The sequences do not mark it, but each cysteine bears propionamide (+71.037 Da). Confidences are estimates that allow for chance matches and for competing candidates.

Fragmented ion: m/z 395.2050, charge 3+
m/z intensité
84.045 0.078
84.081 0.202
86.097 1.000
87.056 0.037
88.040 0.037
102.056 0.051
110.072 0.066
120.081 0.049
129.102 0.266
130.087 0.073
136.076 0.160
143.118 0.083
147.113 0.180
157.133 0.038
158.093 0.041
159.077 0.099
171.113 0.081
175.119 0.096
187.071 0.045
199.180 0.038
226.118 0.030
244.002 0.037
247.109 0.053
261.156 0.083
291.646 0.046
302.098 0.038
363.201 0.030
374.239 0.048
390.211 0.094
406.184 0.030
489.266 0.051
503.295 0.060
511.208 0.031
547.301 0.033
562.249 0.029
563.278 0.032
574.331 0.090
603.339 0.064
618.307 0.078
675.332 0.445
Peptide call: AGHCAVAINTR [near certain]
Modified residues: only the fixed ones | Formula: C48H82N18O15S | Monoisotopic mass: 1182.5928 Da | Share of listed intensity explained: 37% | Organism: Homo sapiens | Neutral mass: 1182.593 Da
Peak labels:
- 86.097: immonium L/I
- 87.056: immonium N
- 110.072: immonium H
- 158.093: y(1)-NH3
- 175.119: y(1)
- 390.211: y(3)
- 503.295: y(4)
- 511.208: b(5)
- 574.331: y(5)

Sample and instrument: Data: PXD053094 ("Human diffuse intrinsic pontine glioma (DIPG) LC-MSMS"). Sample source (organism): Homo sapiens. Whole-cell lysates of DIPG cells immunoprecipitated with anti-Flag affinity gel, eluates run on SDS-PAGE, Coomassie-stained bands excised, in-gel digested and analysed by LC-MS/MS on a Q Exactive HF; database search against human UniProt at 1% FDR. Recorded for this sample: material: anti-Flag immunoprecipitate from whole-cell lysate; extract: Flag affinity pull-down, SDS-PAGE gel bands. The proteins underwent trypsin digestion. Peptides were fragmented with HCD and the spectra were recorded on Q Exactive HF.